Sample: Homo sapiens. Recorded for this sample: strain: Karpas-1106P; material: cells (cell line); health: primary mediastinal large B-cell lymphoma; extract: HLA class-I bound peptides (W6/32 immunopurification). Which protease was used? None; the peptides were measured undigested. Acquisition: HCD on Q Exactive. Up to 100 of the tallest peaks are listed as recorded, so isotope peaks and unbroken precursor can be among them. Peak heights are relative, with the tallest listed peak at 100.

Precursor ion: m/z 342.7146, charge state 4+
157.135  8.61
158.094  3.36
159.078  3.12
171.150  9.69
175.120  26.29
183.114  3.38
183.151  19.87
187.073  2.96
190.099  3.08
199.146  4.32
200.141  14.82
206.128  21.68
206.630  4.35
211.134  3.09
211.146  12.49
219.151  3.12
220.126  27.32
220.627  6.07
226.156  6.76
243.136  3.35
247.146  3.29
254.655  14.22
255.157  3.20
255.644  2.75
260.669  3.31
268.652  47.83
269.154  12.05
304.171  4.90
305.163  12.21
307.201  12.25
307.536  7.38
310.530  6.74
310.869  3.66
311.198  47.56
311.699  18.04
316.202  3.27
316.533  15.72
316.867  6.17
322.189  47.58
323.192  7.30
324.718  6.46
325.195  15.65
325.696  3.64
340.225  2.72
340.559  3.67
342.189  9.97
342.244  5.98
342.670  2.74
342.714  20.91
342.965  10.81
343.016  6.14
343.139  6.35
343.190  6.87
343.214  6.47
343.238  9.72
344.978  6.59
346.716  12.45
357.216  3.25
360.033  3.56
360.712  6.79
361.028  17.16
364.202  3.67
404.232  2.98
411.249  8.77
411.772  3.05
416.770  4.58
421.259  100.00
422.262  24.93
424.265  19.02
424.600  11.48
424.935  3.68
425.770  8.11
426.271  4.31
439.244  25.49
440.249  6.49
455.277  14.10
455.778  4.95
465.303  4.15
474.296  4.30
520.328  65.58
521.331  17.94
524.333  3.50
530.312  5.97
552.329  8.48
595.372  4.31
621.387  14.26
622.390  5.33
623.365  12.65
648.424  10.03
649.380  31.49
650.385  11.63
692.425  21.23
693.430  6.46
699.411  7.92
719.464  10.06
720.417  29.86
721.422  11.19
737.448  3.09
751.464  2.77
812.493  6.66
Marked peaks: 175.120 = y(1) +R | 322.189 = y(2) +F | 421.259 = y(3) +V | 211.134 = y(3)++ | 520.328 = y(4) +V | 260.669 = y(4)++ | 648.424 = y(5) +K | 324.718 = y(5)++ | 719.464 = y(6) +A | 465.303 = y(8)++ +PL | 424.265 = y(12)+++ | 439.244 = b(5) | 220.126 = b(5)++ | 268.652 = b(6)++ +P | 649.380 = b(7) +L | 325.195 = b(7)++ | 720.417 = b(8) +A | 360.712 = b(8)++ | 474.296 = b(10)++ +KV | 316.533 = b(10)+++ | 158.094 = y(1)-NH3 | 305.163 = y(2)-NH3 | 404.232 = y(3)-NH3 | 316.202 = y(5)-NH3++ | 411.249 = a(5) | 621.387 = a(7) | 692.425 = a(8) | 342.714 = parent++++ | 171.150 = internal VV-CO | 183.151 = internal PL-CO | 199.146 = internal VV | 200.141 = internal AK | 211.146 = internal PL | 219.151 = internal VF-CO | 247.146 = internal VF | 342.189 = internal GRGA | 220.627 = b(5)++ isotope | 269.154 = b(6)++ isotope | 316.867 = b(10)+++ isotope | 323.192 = y(2) isotope | 325.696 = b(7)++ isotope | 342.965 = parent++++ isotope | 422.262 = y(3) isotope | 424.600 = y(12)+++ isotope | 424.935 = y(12)+++ 2nd isotope | 440.249 = b(5) isotope | 521.331 = y(4) isotope | 622.390 = a(7) isotope | 650.385 = b(7) isotope | 693.430 = a(8) isotope | 721.422 = b(8) isotope
Top hit: PGRGAPLAKVVFR
Estimated confidence: 99%
Formula: C63H106N20O14; Calculated monoisotopic mass: 1366.8197 Da; Precursor mass error: +7.0 ppm; Share of listed intensity explained: 69%; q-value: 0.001; Protein match: Large ribosomal subunit protein uL2 (RPL8, P62917); Protein positions: 52-64; Taxon: Homo sapiens; Order taken from the database: G2-A5